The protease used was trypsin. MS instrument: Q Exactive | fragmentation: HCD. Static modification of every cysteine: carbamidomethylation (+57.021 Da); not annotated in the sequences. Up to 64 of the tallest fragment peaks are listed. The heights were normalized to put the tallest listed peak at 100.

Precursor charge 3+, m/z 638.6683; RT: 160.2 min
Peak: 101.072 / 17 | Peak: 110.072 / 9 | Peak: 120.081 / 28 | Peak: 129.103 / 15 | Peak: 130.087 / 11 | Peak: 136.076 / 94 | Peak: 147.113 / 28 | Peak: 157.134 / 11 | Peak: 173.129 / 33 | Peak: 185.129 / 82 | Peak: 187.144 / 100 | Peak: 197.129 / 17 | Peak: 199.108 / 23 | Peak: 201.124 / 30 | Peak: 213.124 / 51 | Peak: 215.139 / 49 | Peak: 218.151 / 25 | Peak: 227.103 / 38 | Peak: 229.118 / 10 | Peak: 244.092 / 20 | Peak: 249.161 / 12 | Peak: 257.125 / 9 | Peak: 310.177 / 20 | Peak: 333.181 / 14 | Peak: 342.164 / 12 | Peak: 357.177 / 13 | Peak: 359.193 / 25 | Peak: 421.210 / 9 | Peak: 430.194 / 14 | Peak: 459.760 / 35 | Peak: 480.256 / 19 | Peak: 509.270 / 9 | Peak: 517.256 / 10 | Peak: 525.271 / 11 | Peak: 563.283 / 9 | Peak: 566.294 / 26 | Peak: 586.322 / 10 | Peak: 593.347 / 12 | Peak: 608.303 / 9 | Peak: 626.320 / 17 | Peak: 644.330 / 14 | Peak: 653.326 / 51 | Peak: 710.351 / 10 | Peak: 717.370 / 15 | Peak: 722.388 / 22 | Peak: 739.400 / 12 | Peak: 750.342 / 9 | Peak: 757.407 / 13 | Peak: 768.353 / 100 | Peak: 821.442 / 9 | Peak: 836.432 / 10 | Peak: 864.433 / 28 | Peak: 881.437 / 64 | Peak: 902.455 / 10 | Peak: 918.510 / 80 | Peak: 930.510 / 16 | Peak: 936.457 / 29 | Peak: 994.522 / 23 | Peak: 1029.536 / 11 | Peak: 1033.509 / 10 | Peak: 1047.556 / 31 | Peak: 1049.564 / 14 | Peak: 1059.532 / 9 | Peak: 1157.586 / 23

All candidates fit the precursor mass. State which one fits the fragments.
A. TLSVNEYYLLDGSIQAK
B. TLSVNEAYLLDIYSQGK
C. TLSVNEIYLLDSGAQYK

Pick C, TLSVNEIYLLDSGAQYK. Series b and y, matched ions: 4 for A, 3 for B and 12 for C.

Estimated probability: 99%
Peak annotations:
101.072,immonium Q
129.103,y1-H2O
130.087,y1-NH3
136.076,immonium Y
147.113,y1
173.129,int LS-CO
187.144,a2
197.129,b2-H2O
201.124,int LS
215.139,b2
229.118,int LD
244.092,int NE
257.125,int GAQ
310.177,y2
357.177,int NEI
421.210,y3-NH3
430.194,int SVNE
509.270,y4
566.294,y5
626.320,b6-H2O
644.330,b6
653.326,y6
739.400,b7-H2O
750.342,y7-H2O
757.407,b7
768.353,y7
881.437,y8
902.455,b8-H2O
994.522,y9
1157.586,y10